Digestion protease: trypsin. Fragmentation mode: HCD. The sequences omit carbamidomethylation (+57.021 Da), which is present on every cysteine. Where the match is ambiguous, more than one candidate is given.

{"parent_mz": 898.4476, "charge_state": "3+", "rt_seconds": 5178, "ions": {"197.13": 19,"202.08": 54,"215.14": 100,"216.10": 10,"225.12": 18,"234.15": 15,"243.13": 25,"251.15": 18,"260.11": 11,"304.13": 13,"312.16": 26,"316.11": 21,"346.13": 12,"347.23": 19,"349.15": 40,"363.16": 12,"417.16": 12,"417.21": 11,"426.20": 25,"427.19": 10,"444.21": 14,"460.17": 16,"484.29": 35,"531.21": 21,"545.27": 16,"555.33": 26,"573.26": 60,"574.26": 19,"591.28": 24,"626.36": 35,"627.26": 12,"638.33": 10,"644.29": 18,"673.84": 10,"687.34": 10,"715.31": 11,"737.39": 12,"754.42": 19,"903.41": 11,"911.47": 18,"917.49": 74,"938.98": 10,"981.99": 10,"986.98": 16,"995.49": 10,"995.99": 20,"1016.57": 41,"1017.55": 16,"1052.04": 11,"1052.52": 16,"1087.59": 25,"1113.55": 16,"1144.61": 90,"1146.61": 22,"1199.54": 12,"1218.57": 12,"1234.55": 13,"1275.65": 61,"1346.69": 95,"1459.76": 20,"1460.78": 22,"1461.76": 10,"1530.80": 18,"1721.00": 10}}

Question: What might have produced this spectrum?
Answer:
* EISNFLNTDEAIAMGAVYQAAHLSK: 0.99

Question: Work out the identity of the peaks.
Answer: 234.15 -> y2, 347.23 -> y3, 484.29 -> y4, 555.33 -> y5, 626.36 -> y6, 754.42 -> y7, 917.49 -> y8, 1016.57 -> y9, 1087.59 -> y10, 1144.61 -> y11, 1275.65 -> y12, 638.33 -> y12++, 1346.69 -> y13, 673.84 -> y13++, 1459.76 -> y14, 1530.80 -> y15, 995.49 -> y19++, 1052.04 -> y20++, 243.13 -> b2, 444.21 -> b4, 591.28 -> b5, 1234.55 -> b11, 737.39 -> y7-NH3, 986.98 -> y19-NH3++, 225.12 -> b2-H2O, 312.16 -> b3-H2O, 426.20 -> b4-H2O, 573.26 -> b5-H2O, 574.26 -> b5-NH3, 687.34 -> b6-NH3, 215.14 -> a2, 202.08 -> int SN, 216.10 -> int NT, 251.15 -> int HL, 260.11 -> int AMG, 316.11 -> int DEA, 346.13 -> int TDE, 349.15 -> int SNF, 363.16 -> int YQA, 417.16 -> int TDEA, 460.17 -> int NTDE, 995.99 -> y19++ isotope

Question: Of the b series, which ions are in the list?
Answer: b2, b4, b5 and b11.